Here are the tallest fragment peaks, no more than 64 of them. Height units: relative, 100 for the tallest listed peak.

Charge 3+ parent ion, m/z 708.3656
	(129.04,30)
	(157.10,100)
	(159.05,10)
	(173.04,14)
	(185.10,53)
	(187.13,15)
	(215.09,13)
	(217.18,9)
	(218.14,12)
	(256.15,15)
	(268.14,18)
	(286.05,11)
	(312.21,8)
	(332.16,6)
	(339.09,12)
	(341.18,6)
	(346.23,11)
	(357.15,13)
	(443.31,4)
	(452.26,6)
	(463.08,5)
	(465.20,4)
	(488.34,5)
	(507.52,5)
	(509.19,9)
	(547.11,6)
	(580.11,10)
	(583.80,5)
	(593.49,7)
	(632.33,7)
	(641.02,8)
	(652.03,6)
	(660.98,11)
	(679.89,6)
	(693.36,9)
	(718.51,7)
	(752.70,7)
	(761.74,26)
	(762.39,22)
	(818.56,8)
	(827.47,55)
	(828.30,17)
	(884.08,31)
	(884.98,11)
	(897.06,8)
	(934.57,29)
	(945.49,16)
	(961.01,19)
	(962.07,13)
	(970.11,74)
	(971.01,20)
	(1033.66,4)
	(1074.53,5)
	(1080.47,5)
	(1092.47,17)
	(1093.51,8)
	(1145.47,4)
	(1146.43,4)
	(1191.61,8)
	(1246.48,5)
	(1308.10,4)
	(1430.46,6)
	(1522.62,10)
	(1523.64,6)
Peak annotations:
mz,ion
157.10,a2
970.11,y17 2+
827.47,y14 2+
185.10,b2
884.08,y15 2+
129.04,y1-H2O
934.57,y16 2+
761.74,y13 2+
961.01,y17-H2O 2+
1092.47,y9
945.49,y8
256.15,b3
357.15,b4
339.09,b4-H2O
218.14,y2
346.23,y3
660.98,y11 2+
1522.62,y13
693.36,y6
509.19,y4
818.56,y14-H2O 2+
1191.61,y10
1093.51,y9 M+1
718.51,y12 2+
652.03,y11-H2O 2+
452.26,b5-H2O
1523.64,y13 M+1
547.11,y9 2+
1074.53,y9-H2O
Proposed peptide: AIATLMSDEVFHDIAYKAK
Confidence in the match: high, 99%
Mods: none | Molecular formula: C96H151N23O29S | Protein match: Electrogenic sodium bicarbonate cotransporter 1 (Slc4a4, O88343) | Position in protein: 343-361 | Species: Mus musculus | Observed mass: 2122.075 Da | Residues whose order the peaks leave open: A1-I2, H12-D13, I14-A15, A18-K19

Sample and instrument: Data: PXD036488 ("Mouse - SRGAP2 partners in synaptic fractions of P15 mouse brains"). The sample was sourced from Mus musculus. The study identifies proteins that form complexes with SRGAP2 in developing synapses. Experimental condition: strain: Swiss; material: brain synaptic membrane fraction; time: postnatal day 15; extract: co-immunoprecipitation, on-bead tryptic digest. Proteolysis: trypsin. Measured on Orbitrap Fusion (HCD). Expect fragment mass errors of up to 0.5 m/z.